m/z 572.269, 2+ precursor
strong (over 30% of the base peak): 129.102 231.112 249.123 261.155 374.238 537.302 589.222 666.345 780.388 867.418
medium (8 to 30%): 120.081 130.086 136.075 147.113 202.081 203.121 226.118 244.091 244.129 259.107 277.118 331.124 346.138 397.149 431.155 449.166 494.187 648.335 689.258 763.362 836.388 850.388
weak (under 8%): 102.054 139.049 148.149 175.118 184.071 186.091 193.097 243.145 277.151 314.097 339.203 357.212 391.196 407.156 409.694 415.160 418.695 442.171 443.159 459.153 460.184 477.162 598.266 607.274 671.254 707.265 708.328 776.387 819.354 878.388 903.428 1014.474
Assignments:
  147.113 y1
  261.155 y2
  374.238 y3
  537.302 y4
  666.345 y5
  780.388 y6
  867.418 y7
  277.118 b2
  129.102 y1-H2O
  130.086 y1-NH3
  243.145 y2-H2O
  244.129 y2-NH3
  357.212 y3-NH3
  648.335 y5-H2O
  763.362 y6-NH3
  850.388 y7-NH3
  259.107 b2-H2O
  346.138 b3-H2O
  460.184 b4-H2O
  589.222 b5-H2O
  102.054 a1
  249.123 a2
  184.071 SN-H2O internal
  202.081 SN internal
  244.091 NE internal
  331.124 SNE internal
  391.196 YLN internal
  407.156 NEY internal
  494.187 SNEY internal
  120.081 imm(F)
  136.075 imm(Y)
Putative IDs: {"EFSNEYLNK": "99%"}
Formula: C51H74N12O18
Calculated monoisotopic mass: 1142.5244 Da
Share of listed intensity explained: 74%
Cleavages seen: 7 of 8
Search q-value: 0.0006

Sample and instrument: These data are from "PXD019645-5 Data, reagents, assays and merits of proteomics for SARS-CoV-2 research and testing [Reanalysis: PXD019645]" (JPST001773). Proteins were subjected to digestion with trypsin. MS used: Orbitrap Fusion Lumos.